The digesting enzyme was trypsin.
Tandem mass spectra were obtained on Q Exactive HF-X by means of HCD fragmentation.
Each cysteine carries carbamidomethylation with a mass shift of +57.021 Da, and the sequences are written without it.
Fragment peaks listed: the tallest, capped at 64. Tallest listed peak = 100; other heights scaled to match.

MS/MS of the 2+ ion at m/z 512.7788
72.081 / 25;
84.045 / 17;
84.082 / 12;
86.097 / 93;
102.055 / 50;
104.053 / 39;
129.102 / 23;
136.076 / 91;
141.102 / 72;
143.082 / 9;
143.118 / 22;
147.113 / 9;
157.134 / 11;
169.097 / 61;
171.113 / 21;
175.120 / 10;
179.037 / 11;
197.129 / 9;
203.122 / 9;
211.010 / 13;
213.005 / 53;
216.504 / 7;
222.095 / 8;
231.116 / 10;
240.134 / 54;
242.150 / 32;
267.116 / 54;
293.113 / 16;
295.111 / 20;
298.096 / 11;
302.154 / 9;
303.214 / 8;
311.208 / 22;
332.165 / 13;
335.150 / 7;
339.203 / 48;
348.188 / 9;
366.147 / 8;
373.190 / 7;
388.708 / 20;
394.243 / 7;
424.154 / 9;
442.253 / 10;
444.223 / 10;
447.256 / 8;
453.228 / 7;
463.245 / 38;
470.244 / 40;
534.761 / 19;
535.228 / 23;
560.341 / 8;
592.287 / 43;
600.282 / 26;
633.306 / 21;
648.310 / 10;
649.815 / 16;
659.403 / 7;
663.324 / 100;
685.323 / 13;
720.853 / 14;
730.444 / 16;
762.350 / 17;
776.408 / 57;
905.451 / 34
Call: MYAVIVSGGK
Match confidence: 99%
Elemental formula: C46H77N11O13S | Calculated mass: 1023.5423 Da | Matched intensity: 27% | Order not shown by the fragments: M1-Y2, S7-G9
Peak assignments:
m/z 86.097: L/I immonium
m/z 136.076: Y immonium
m/z 267.116: a2
m/z 104.053: M immonium
m/z 72.081: V immonium
m/z 129.102: y1-H2O
m/z 295.111: b2
m/z 730.444: y8
m/z 84.082: K-NH3 immonium
m/z 348.188: y4
m/z 147.113: y1
m/z 560.341: y6
m/z 366.147: b3
m/z 447.256: y5
m/z 659.403: y7